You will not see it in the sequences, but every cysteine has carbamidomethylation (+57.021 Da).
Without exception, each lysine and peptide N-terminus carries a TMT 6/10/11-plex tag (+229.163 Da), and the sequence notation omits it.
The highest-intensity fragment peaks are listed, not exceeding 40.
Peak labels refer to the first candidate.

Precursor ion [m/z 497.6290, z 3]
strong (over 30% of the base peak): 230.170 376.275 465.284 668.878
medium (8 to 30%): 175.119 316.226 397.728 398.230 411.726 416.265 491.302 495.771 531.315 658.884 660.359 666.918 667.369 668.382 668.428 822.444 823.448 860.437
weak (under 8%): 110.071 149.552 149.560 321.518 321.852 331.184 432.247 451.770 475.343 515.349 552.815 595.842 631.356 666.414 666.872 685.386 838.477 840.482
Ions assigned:
- y1, 175.12
- intact tag, 230.17
- y3++, 316.23
- y5++, 416.27
- b2, 432.25
- y2-NH3, 515.35
- b3, 531.32
- y8++, 595.84
- b8++, 658.88
- b4, 660.36
- b6, 860.44
Best match: AMVEAEVKR (prob. 0.99)
Calculated monoisotopic mass: 1489.8692 Da | Error: -2.7 ppm | Explained intensity: 23% | Cleavages seen: 6 of 8 | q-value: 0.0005 | Protein's organism: Chaetomium thermophilum | Neutral mass: 1489.865 Da

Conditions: The sample originates from Thermochaetoides thermophila. Conditions of this sample: strain: CGMCC 3.17990; material: mycelium; medium: CCM medium; time: 3 days growth; temperature: 30, 50 and 55 °C mixed in one TMT set; fraction: 2. Proteins were digested with trypsin. Acquired on Q Exactive Plus with HCD.